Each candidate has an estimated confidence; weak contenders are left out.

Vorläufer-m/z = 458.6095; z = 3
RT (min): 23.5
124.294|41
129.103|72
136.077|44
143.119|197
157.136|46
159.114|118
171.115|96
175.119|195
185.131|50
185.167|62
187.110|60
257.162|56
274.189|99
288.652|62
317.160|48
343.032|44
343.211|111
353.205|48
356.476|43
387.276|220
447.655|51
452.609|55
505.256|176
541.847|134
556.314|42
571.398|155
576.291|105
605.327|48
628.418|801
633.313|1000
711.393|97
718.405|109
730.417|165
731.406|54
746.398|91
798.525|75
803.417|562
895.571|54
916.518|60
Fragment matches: 175.119: y1 +R, 274.189: y2 +V, 387.276: y3 +I, 571.398: y5 +LA, 628.418: y6 +G, 798.525: y8 +GL, 505.256: b4, 576.291: b5 +A, 288.652: b5^2+, 633.313: b6 +G, 317.160: b6^2+, 746.398: b7 +L, 803.417: b8 +G, 257.162: y2-17, 718.405: a7, 452.609: precursor-18^3+, 143.119: GL-28 internal, 157.136: LA-28 internal, 171.115: GL internal, 185.131: LA internal, 136.077: imm Y
Plausible peptides:
  RYQGAGLGLAIVR, confident
Elemental formula: C61H104N20O16
Calculated mass: 1372.7939 Da
Error: +9.3 ppm
Source protein: Sensory/regulatory protein RpfC (C3Y92_11755, A0A4P6HRE3)
Position in protein: 306-318

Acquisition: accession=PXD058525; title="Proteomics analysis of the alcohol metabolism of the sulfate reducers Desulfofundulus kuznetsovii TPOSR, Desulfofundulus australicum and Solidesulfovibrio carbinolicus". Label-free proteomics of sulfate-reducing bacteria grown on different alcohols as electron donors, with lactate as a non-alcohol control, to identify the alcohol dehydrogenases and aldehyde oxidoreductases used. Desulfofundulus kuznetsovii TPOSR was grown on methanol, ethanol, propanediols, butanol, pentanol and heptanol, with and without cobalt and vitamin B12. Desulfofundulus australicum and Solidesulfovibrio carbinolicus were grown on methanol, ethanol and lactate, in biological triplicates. Recorded for this sample: material: cells; genotype: wild type; treatment: electron donor: ethanol; dose: 20 mM; medium: sulfate basal medium with cobalt and vitamin B12; time: mid-exponential phase. Protein digestion was performed with trypsin. Peptides were fragmented with HCD and the spectra were recorded on Orbitrap Exploris 480.